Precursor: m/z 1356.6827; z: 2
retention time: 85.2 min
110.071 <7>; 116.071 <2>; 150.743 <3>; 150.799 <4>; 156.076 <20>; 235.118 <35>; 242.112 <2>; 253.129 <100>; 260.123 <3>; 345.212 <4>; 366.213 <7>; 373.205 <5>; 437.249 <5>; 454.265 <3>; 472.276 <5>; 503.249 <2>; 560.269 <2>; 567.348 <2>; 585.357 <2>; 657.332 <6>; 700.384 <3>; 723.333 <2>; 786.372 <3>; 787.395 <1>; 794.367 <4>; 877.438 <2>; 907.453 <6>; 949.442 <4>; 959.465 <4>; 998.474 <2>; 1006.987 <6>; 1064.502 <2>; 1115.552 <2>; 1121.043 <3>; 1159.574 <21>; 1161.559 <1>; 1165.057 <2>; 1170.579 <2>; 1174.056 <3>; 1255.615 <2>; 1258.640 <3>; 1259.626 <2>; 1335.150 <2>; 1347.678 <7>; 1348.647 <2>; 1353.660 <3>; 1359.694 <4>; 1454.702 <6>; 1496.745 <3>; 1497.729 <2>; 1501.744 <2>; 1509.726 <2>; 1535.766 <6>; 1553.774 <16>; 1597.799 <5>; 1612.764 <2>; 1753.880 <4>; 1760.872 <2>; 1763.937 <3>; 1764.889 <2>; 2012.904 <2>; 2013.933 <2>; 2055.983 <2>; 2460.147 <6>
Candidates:
* TTGIVLDSGDGVTHTVPIYEGYALPH (confidence 0.99)
Chemical formula: C122H186N30O40
Monoisotopic mass: 2711.3443 Da
Precursor error: +2.4 ppm
Specificity: one end was not made by the enzyme
Stretches of unproven order: S8-D10, G11-V12, P17-I18, G21-Y22
Peaks accounted for: 110.071 = Imm-H, 156.076 = y1, 235.118 = y2-H2O, 242.112 = b3-H2O, 253.129 = y2, 260.123 = b3, 345.212 = a4, 366.213 = y3, 373.205 = b4, 437.249 = y4, 454.265 = b5-H2O, 472.276 = b5, 503.249 = internal PIYE, 560.269 = internal PIYEG, 567.348 = b6-H2O, 585.357 = b6, 657.332 = y6, 700.384 = b7, 723.333 = internal PIYEGY, 786.372 = y7, 877.438 = y16(2+), 949.442 = y8, 959.465 = b10, 998.474 = b11-H2O, 1006.987 = y19(2+), 1064.502 = y20(2+), 1115.552 = b12, 1121.043 = y21(2+), 1159.574 = y10, 1161.559 = y22-H2O(2+), 1165.057 = b23-H2O(2+), 1170.579 = y22(2+), 1174.056 = b23(2+), 1255.615 = y24(2+), 1258.640 = y11, 1347.678 = precursor-H2O(2+), 1353.660 = b14, 1359.694 = y12, 1454.702 = b15, 1496.745 = y13, 1535.766 = b16-H2O, 1553.774 = b16, 1597.799 = y14, 1753.880 = y16

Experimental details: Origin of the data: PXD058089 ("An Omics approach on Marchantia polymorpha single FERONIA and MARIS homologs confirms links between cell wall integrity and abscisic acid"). Biological source: Marchantia polymorpha. Experimental condition: run type: fraction series; material: thallus with rhizoids; pooled conditions: Tak-1, Tak-2, Mpfer-1, Mpmri-1; extract: strong cation exchange fractionation; fraction: SCX fraction 6. The proteins were cleaved with trypsin. Instrument: Q Exactive Plus, HCD.